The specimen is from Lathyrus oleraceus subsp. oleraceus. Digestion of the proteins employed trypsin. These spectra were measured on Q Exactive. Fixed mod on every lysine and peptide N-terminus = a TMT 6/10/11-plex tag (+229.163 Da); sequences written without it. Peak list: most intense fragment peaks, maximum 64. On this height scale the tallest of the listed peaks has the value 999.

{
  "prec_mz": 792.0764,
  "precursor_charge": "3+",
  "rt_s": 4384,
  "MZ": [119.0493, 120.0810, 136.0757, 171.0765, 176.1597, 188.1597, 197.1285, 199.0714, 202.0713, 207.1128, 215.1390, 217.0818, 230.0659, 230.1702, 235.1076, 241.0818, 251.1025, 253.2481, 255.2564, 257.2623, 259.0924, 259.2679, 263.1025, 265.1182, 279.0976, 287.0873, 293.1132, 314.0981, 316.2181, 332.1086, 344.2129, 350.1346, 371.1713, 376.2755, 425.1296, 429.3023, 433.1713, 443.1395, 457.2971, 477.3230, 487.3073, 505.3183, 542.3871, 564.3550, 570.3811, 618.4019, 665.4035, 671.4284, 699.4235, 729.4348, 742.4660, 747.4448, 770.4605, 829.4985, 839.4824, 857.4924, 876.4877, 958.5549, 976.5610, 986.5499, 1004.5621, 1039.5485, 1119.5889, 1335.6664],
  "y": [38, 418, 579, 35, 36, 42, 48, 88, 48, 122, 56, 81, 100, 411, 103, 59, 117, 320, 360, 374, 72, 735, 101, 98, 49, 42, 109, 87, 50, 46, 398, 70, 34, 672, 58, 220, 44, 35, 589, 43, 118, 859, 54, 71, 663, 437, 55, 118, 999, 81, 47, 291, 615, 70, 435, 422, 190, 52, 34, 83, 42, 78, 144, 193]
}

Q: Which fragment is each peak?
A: 376.2755 y1 +K, 505.3183 y2 +E, 618.4019 y3 +I, 747.4448 y4 +E, 876.4877 y5 +E, 1039.5485 y6 +Y, 344.2129 b1 +N, 457.2971 b2 +I, 570.3811 b3 +L, 699.4235 b4 +E, 770.4605 b5 +A, 857.4924 b6 +S, 1004.5621 b7 +F, 1119.5889 b8 +N[Deamidated], 1335.6664 b10 +TD, 487.3073 y2-H2O, 729.4348 y4-H2O, 839.4824 b6-H2O, 986.5499 b7-H2O, 316.2181 a1, 429.3023 a2, 542.3871 a3, 671.4284 a4, 742.4660 a5, 829.4985 a6, 976.5610 a7, 199.0714 int(N[Deamidated]T-H2O), 207.1128 int(SF-CO), 217.0818 int(N[Deamidated]T), 235.1076 int(SF), 241.0818 int(EE-H2O), 251.1025 int(DY-CO), 259.0924 int(EE), 263.1025 int(FN[Deamidated]), 265.1182 int(YE-CO), 279.0976 int(DY), 293.1132 int(YE), 314.0981 int(N[Deamidated]TD-H2O), 332.1086 int(N[Deamidated]TD), 350.1346 int(SFN[Deamidated]), 120.0810 immonium F, 136.0757 immonium Y, 230.1702 tag ion

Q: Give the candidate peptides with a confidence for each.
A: NILEASFN[Deamidated]TDYEEIEK - near certain, 99%

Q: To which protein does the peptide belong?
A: Vicilin (P13918, Pisum sativum), residues 180 to 195; number of other genes with the same peptide: 9.

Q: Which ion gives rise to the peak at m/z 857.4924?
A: What appears at m/z 857.4924 is b6, namely the first 6 residues (NILEAS), charge 1+.

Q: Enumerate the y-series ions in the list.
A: y1, y2, y3, y4, y5 and y6.

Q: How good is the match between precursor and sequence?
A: Calculated m/z 792.0737 implies an error of +3.4 ppm.